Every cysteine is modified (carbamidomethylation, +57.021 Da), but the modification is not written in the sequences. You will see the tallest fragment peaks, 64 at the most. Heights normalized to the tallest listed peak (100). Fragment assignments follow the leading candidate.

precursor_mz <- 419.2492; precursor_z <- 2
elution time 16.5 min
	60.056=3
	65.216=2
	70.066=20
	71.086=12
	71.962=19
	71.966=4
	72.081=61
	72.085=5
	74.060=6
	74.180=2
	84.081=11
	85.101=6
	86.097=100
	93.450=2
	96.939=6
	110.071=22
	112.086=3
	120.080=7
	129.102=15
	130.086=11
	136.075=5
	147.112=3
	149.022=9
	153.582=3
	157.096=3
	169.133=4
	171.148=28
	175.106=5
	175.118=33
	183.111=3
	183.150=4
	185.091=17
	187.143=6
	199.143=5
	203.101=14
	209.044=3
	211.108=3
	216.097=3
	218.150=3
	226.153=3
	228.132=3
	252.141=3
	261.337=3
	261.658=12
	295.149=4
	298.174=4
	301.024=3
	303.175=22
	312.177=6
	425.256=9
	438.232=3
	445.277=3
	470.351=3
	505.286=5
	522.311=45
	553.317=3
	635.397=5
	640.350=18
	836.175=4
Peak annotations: 70.066 Imm-P, 74.060 a1, 86.097 Imm-L/I, 110.071 Imm-H, 112.086 Imm-R-NH3, 175.106 a2, 175.118 y1, 185.091 b2-H2O, 203.101 b2, 261.658 y4(2+), 295.149 y2-NH3, 298.174 b3-H2O, 312.177 y2, 425.256 y3, 505.286 y4-NH3, 522.311 y4, 635.397 y5
Best hit: TTIPLHR
Est. probability: 99%
Modified residues: none | Molecular formula: C37H64N12O10 | Calculated monoisotopic mass: 836.4868 Da | Precursor mass error: -3.6 ppm | Backbone bonds with an ion: 5 of 6 | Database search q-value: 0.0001 | Protein's organism: Nitrospira moscoviensis | Order not shown by the fragments: none

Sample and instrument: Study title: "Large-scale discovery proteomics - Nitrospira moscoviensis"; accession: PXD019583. Taxonomy: Nitrospira moscoviensis. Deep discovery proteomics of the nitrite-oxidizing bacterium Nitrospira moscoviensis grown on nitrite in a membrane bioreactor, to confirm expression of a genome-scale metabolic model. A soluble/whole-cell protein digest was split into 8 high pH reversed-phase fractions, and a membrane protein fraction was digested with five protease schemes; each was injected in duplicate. The sample: run type: fraction series; strain: M-1; genome: NZ_CP011801.1; material: cells; medium: NOB mineral salts medium with nitrite; setting: membrane bioreactor, steady state; extract: soluble protein fraction, high pH reversed-phase fractionated; fraction: high pH fraction 4. Proteins were subjected to digestion with trypsin. The spectra were recorded on Q Exactive.